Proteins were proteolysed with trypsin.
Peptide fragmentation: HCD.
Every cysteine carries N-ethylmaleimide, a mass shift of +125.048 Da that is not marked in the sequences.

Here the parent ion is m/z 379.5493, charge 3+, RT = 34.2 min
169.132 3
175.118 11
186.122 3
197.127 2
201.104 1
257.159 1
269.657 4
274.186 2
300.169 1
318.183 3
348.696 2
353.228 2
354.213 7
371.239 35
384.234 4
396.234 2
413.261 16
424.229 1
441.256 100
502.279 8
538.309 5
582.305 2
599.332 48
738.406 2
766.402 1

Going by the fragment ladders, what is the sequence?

Precursor at m/z 379.5493 and 3+, hence neutral mass 1135.626 Da.

y ladder from the C-terminus, baseline water + proton = 19.018:
y1 175.118: +156.100 = R
y2 274.186: +99.068 = V
y3 371.239: +97.053 = P
y4 502.279: +131.040 = M
y5 599.332: +97.053 = P
How far from the last y ion to MH+? 537.30 = an unresolved gap

The b series goes from the N-terminus, and its starting value is a proton (1.007):
b? 384.234: +383.227 = an unresolved gap
b? 441.256: +57.022 = G
b? 538.309: +97.053 = P
b? 766.402: +228.093 = a mass that would fit D + L/I, or E + V, or M + P, or N + N
Last b ion to whole peptide (MH+, less water): 352.22 = an unresolved gap

So far the sequence reads {383.227}GPPMPVR, with masses in place of the unread parts.

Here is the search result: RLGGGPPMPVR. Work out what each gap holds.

Gap 383.227 -> RLGG (383.228)
The whole peptide comes to 1135.628 Da, against 1135.626 measured.

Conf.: 0.99
Identified fragments: 175.118 is y1 | 274.186 is y2 | 371.239 is y3 | 186.122 is y3^2 | 502.279 is y4 | 599.332 is y5 | 300.169 is y5^2 | 348.696 is y6^2 | 384.234 is b4 | 441.256 is b5 | 538.309 is b6 | 269.657 is b6^2 | 318.183 is b7^2 | 766.402 is b8 | 257.159 is y2-NH3 | 353.228 is y3-H2O | 354.213 is y3-NH3 | 582.305 is y5-NH3 | 424.229 is b5-NH3 | 413.261 is a5 | 738.406 is a8 | 169.132 is internal-PV-CO | 197.127 is internal-PV